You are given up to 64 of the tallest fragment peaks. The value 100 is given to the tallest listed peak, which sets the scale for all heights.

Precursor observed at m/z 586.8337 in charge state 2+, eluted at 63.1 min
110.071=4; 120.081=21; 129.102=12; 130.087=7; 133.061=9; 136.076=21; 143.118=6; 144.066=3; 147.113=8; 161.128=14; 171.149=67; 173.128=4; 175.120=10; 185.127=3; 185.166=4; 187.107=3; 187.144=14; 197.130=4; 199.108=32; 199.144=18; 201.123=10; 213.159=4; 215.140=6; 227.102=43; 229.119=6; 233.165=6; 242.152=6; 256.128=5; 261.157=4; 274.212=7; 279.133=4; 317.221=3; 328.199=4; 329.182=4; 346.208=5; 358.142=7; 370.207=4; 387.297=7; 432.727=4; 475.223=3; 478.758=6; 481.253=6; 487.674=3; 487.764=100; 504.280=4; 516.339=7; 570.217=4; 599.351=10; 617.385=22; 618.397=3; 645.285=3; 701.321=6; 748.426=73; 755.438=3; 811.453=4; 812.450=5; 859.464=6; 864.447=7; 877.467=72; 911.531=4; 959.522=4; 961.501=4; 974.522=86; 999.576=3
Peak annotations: -
Putative peptide: unknown
Observed mass: 1171.653 Da

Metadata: The sample was obtained from Homo sapiens. Sample conditions: material: laser-microdissected kidney biopsy tissue (FFPE); clinical group: idiopathic nephrotic syndrome. Proteins were subjected to digestion with trypsin. Fragmentation was carried out by HCD, with Orbitrap Exploris 480 as the instrument.